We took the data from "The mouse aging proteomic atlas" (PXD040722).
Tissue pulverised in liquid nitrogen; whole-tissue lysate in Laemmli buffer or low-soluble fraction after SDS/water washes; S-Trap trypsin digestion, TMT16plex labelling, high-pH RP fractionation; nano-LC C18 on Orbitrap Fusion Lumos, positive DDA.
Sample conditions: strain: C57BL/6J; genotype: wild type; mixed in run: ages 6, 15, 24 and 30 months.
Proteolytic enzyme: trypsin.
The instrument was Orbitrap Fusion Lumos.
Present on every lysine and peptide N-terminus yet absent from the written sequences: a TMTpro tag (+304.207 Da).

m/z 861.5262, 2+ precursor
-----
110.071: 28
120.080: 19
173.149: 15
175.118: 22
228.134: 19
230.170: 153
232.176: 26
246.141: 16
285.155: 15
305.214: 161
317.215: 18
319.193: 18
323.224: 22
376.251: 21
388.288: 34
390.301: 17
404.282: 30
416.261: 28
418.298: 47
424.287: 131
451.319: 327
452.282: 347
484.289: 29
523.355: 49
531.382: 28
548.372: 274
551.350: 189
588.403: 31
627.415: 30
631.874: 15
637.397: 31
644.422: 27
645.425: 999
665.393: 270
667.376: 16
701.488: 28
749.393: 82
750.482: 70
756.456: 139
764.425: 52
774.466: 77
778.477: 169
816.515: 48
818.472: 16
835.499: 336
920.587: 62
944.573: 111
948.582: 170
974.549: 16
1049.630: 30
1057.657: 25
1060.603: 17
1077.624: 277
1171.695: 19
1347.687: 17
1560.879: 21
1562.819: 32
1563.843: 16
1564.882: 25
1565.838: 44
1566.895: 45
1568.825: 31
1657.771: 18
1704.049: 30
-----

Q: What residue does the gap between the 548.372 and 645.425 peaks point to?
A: They sit 97.053 apart, and that matches proline (P) (residue mass 97.053).

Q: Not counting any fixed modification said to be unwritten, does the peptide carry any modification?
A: No, nothing to report.

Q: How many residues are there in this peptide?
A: Length: 10 residues.

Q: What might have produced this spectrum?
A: FVNLGIEPPK
Confidence in the match: 99%

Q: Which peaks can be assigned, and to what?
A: 451.319 y1; 548.372 y2; 645.425 y3; 774.466 y4; 944.573 y6; 1057.657 y7; 1171.695 y8; 452.282 b1; 551.350 b2; 665.393 b3; 778.477 b4; 835.499 b5; 948.582 b6; 1077.624 b7; 627.415 y3-H2O; 756.456 y4-H2O; 818.472 b5-NH3; 1060.603 b7-NH3; 424.287 a1; 523.355 a2; 637.397 a3; 750.482 a4; 920.587 a6; 1049.630 a7; 228.134 internal NL; 285.155 internal NLG; 120.080 F immonium; 305.214 cleaved tag

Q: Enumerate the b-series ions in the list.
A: b1, b2, b3, b4, b5, b6 and b7.

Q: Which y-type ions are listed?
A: y1, y2, y3, y4, y6, y7 and y8.

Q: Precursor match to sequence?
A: Since the calculated m/z is 861.5259, the error works out to +0.3 ppm.

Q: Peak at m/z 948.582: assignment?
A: The peak at m/z 948.582 comes from b6, that is, the first 6 residues (FVNLGI), charge 1+.